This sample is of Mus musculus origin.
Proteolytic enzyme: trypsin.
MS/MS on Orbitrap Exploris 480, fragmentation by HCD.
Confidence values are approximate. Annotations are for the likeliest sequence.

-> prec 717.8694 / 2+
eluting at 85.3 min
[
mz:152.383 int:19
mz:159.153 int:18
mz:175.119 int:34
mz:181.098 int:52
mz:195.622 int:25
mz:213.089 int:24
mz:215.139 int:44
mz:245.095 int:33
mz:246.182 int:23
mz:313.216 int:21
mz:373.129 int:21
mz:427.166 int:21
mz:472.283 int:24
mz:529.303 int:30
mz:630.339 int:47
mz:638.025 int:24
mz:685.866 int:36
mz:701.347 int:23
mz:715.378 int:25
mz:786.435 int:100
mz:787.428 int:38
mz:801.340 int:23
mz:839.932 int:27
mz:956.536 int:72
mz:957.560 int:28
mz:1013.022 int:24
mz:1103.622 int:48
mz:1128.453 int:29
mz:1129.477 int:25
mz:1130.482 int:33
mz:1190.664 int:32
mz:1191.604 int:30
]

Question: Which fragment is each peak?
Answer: y2+ +VK at 246.18 | y4+ +PE at 472.28 | y5+ +G at 529.30 | y6+ +T at 630.34 | y8+ +GV at 786.44 | y10+ +GI at 956.54 | y11+ +F at 1103.62 | y12+ +S at 1190.66 | b2+ +M[Oxidation]P at 245.10 | b2-CH4SO+ at 181.10 | precursor-CH4SO++ at 685.87

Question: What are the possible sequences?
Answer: M[Oxidation]PSFGIGVTGPEVK
How sure: 0.99

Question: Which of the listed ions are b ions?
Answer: b2.